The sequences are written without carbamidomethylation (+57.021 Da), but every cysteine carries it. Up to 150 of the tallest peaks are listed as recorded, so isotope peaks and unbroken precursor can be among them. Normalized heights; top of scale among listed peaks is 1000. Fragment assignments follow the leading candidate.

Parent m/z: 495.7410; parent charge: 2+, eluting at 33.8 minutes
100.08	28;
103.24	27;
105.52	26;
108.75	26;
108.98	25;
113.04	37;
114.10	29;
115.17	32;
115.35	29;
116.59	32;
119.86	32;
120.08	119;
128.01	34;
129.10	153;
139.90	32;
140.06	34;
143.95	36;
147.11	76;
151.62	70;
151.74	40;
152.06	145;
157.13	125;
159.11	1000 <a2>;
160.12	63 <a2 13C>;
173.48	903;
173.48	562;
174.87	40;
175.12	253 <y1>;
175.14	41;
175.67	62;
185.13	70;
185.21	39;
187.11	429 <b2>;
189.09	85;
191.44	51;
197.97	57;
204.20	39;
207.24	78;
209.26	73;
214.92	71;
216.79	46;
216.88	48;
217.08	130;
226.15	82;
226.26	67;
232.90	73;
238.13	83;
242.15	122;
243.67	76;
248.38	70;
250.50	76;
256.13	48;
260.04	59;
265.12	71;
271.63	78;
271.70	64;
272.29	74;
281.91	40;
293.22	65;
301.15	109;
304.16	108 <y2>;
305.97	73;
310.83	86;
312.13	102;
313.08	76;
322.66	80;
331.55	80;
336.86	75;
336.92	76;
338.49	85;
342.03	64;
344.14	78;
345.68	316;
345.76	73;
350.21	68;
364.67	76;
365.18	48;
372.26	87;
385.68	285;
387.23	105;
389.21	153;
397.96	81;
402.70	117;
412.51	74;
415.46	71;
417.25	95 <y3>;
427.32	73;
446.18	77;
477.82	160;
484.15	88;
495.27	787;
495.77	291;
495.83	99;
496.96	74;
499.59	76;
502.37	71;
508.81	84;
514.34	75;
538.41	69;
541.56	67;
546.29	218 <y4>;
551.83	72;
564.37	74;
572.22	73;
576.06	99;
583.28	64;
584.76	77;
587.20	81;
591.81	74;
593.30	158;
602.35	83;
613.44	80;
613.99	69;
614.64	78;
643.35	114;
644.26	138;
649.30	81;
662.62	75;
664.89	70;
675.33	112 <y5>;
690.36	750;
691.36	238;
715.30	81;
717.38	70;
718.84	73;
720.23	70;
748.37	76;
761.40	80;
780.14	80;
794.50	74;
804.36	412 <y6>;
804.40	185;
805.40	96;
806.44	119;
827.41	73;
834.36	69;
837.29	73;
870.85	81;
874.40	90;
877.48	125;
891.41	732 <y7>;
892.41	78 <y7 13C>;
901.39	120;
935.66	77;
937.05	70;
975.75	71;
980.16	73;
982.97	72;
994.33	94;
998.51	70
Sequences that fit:
- VSEEELER [secure]
Chemical formula: C40H67N11O18
Calculated monoisotopic mass: 989.4666 Da
Intensity explained: 20%
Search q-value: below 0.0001
Species: Chlamydomonas reinhardtii
Precursor neutral mass: 989.467 Da
Order not fixed by the main ion series: none

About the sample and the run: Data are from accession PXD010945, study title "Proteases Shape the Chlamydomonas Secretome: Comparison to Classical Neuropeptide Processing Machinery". Source species: Chlamydomonas reinhardtii. Digestion enzyme: trypsin. Fragment spectra were generated by HCD and measured on Orbitrap Fusion.